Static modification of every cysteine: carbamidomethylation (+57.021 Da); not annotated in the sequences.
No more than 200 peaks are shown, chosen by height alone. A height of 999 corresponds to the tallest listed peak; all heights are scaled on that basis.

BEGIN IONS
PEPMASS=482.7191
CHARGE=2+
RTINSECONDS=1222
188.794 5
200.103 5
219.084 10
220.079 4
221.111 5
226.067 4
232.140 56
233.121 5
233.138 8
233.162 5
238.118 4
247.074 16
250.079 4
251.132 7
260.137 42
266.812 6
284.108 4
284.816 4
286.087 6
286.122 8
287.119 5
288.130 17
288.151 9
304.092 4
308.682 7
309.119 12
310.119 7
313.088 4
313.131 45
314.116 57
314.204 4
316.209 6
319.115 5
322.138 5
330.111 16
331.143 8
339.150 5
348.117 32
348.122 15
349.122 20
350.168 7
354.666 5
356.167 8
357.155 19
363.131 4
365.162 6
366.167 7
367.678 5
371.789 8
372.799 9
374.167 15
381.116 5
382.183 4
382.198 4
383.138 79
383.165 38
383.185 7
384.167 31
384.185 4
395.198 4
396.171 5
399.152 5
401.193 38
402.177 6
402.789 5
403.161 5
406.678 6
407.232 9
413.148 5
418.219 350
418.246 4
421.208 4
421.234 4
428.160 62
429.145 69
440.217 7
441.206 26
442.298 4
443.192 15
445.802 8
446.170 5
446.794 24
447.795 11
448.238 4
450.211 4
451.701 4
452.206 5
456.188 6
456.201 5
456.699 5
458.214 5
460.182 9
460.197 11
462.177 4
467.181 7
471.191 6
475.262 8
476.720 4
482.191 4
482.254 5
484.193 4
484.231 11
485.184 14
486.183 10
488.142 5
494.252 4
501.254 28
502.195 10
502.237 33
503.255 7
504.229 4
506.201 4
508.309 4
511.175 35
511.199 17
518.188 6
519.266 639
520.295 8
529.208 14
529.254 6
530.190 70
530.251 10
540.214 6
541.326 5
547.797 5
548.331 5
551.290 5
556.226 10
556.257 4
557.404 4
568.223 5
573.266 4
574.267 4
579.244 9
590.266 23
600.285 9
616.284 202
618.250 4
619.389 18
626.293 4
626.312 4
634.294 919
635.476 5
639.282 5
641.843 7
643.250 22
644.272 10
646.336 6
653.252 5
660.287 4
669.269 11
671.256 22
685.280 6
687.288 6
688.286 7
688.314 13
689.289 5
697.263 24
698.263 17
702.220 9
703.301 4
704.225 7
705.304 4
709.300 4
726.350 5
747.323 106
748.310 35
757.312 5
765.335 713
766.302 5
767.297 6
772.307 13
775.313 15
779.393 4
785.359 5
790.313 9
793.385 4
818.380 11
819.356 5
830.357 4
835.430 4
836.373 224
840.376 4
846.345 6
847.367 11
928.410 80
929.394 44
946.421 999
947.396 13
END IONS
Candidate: QAMDTWGR
Confidence in the match: 99%
Monoisotopic mass: 963.4233 Da
Error: +0.4 ppm
Peak annotations: [(232.14, "y2"), (418.22, "y3"), (519.27, "y4"), (260.14, "y4++"), (634.29, "y5"), (765.34, "y6"), (836.37, "y7"), (200.10, "b2"), (331.14, "b3"), (446.17, "b4"), (790.31, "b7"), (401.19, "y3-NH3"), (501.25, "y4-H2O"), (502.24, "y4-NH3"), (251.13, "y4-H2O++"), (616.28, "y5-H2O"), (747.32, "y6-H2O"), (748.31, "y6-NH3"), (374.17, "y6-H2O++"), (313.13, "b3-H2O"), (314.12, "b3-NH3"), (428.16, "b4-H2O"), (429.15, "b4-NH3"), (529.21, "b5-H2O"), (530.19, "b5-NH3"), (772.31, "b7-H2O"), (247.07, "internal MD"), (330.11, "internal MDT-H2O"), (348.12, "internal MDT"), (403.16, "internal DTW"), (460.18, "internal DTWG")]

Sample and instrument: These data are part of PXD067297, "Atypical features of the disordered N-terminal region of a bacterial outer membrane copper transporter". The specimen is from Caulobacter vibrioides NA1000. Sample conditions: strain: NA1000; medium: PYE. Proteins were subjected to digestion with trypsin. These spectra were measured on timsTOF Pro.